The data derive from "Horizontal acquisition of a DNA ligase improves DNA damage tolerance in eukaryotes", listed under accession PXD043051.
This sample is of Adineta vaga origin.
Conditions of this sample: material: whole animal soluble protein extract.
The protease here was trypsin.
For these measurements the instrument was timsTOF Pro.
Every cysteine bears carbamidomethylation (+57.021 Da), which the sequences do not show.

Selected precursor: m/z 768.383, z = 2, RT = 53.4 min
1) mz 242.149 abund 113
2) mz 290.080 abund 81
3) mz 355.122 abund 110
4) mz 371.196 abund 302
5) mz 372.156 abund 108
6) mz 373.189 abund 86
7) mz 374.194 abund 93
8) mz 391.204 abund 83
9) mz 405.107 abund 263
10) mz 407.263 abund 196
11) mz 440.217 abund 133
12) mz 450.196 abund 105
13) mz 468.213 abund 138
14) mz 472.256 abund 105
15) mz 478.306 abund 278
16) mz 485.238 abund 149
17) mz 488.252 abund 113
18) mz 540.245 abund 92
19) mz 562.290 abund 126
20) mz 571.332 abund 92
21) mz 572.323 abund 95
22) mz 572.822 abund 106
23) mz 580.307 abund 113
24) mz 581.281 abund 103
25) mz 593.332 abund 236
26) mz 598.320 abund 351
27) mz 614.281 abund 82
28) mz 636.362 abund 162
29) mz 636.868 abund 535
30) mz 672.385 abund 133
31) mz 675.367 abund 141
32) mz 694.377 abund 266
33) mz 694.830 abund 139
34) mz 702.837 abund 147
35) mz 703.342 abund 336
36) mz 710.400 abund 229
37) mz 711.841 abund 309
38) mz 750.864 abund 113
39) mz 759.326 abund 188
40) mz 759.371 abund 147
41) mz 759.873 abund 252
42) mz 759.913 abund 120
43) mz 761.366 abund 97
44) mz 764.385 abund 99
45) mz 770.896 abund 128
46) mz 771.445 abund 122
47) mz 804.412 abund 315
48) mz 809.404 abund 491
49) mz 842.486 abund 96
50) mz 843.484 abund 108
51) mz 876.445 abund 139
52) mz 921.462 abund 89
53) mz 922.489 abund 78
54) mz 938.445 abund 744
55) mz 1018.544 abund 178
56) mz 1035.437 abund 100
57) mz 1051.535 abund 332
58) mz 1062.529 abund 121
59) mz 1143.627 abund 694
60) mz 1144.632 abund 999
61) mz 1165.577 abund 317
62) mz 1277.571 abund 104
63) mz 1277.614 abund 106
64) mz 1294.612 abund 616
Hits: {"IQENLEDTN[Deamidated]AFIK": 0.99}
Modifications: deamidation on N9
Molecular formula: C67H106N16O25
Calculated mass: 1534.7515 Da
Explained intensity: 43%
Bond coverage: 10 of 12
Observed mass: 1534.751 Da
Residues whose order the peaks leave open: F11-K13
What each peak is: y8 at 938.445, y11 at 1294.612, y7 at 809.404, b5 at 598.320, y9 at 1051.535, y10 at 1165.577, y12++ at 711.841, b3 at 371.196, y4 at 478.306, y6 at 694.377, parent-NH3++ at 759.873, y5 at 593.332, y3 at 407.263, b4 at 485.238, parent-H2O++ at 759.371, y12-H2O++ at 702.837, b4-NH3 at 468.213, b2 at 242.149, b5-H2O at 580.307, y11-NH3 at 1277.571